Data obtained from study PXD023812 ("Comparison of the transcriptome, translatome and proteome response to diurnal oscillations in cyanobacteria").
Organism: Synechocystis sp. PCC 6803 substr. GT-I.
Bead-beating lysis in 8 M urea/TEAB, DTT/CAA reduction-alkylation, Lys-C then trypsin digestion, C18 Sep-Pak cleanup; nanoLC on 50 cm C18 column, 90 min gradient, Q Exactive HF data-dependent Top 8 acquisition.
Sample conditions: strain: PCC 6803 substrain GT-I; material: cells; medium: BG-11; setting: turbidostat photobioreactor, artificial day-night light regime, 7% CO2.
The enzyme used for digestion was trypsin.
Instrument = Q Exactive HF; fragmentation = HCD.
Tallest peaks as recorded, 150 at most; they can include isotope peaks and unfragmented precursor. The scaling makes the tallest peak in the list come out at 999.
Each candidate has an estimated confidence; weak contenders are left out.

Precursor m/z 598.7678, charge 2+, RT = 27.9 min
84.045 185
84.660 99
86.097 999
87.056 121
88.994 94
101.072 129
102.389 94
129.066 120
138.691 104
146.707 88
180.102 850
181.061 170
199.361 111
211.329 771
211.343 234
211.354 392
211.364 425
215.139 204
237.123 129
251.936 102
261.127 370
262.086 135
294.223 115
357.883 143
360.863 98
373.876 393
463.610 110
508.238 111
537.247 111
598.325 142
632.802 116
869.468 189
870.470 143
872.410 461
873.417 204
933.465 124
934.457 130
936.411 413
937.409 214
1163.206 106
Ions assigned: 936.411: y8 | 261.127: b2 +IM[Oxidation] | 872.410: y8-CH4SO | 84.045: E-H2O immonium | 86.097: L/I immonium | 873.417: y8-CH4SO iso1 | 937.409: y8 iso1
Best candidate: IM[Oxidation]ADM[Oxidation]DIAER (confidence 60%)